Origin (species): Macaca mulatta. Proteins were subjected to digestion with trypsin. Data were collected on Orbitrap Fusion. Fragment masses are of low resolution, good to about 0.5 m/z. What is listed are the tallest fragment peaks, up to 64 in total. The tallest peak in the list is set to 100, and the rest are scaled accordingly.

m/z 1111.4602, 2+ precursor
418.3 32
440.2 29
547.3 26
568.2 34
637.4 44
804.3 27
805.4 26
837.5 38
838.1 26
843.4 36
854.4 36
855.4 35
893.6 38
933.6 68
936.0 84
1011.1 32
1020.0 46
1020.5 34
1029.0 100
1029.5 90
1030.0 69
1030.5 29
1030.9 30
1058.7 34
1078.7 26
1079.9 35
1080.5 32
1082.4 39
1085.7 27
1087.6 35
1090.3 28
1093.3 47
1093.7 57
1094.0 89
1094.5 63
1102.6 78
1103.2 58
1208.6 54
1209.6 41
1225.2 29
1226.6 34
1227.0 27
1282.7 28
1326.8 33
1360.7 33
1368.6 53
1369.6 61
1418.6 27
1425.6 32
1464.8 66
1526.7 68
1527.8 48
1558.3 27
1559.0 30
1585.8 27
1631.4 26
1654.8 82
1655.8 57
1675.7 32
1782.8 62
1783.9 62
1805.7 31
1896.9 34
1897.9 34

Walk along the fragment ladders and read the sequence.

The 2+ precursor ion, m/z 1111.4602, has neutral mass 2220.906 Da.

From a start of water plus a proton (19.018), the y ions read from the C-terminal end:
y(n) 440.2: +421.2 = an unassigned stretch
y(n) 568.2: +128.0 = Q
y(n) 854.4: +286.2 = an unassigned stretch
y(n) 1418.6: +564.2 = an unassigned stretch
y(n) 1675.7: +257.1 = a gap consistent with A + W, or C(+57.02) + P, or E + Q, or R + T
Beyond the last y ion, up to the whole peptide (MH+): 546.2 = a gap consistent with E + L/I, or N + Q, after taking off the terminal +304.21

b ions, from the N-terminus, starting at a proton (1.007):
b1 418.3: +417.3 = L/I with the terminal +304.21
b2 547.3: +129.0 = E
b(n) 933.6: +386.3 = an unassigned stretch
b(n) 1093.7: +160.1 = C(+57.02)
b(n) 1208.6: +114.9 = D
b(n) 1368.6: +160.0 = C(+57.02)
b(n) 1425.6: +57.0 = G
b(n) 1526.7: +101.1 = T
b(n) 1654.8: +128.1 = Q
b(n) 1782.8: +128.0 = Q
b(n) 1896.9: +114.1 = N
Delta mass, final b ion to full peptide (MH+ minus water): 307.0 = a gap consistent with C(+57.02) + F, or C(+57.02) + M(+15.99)

Joining the ladders at b 933.6 and y 1418.6: 129.3 = E

Together the steps give (tmtpro)-LE<gap 257.1>EC(cam)DC(cam)GTQQN<gap 307.0>, with each open stretch written as its mass. L is written for L/I.

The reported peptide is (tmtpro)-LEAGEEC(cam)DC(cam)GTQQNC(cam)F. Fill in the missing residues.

The gap of 257.1 is AGE, calculated 257.101.
The gap of 307.0 is C(cam)F, calculated 307.099.
The whole peptide comes to 2220.905 Da, against 2220.906 measured.

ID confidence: very strong, 99%
Peak labels:
| m/z | ion |
|---|---|
| 1654.8 | b12+ |
| 1102.6 | precursor-H2O++ |
| 1526.7 | b11+ |
| 933.6 | b6+ |
| 1782.8 | b13+ |
| 1783.9 | b13+ 13C |
| 1655.8 | b12+ 13C |
| 1093.7 | b7+ |
| 1208.6 | b8+ |
| 1368.6 | b9+ |
| 1527.8 | b11+ 13C |
| 1209.6 | b8+ 13C |
| 854.4 | y7+ |
| 568.2 | y4+ |
| 1896.9 | b14+ |
| 1897.9 | b14+ 13C |
| 1675.7 | y14+ |
| 1425.6 | b10+ |
| 418.3 | b1+ |
| 440.2 | y3+ |
| 1418.6 | y11+ |
| 547.3 | b2+ |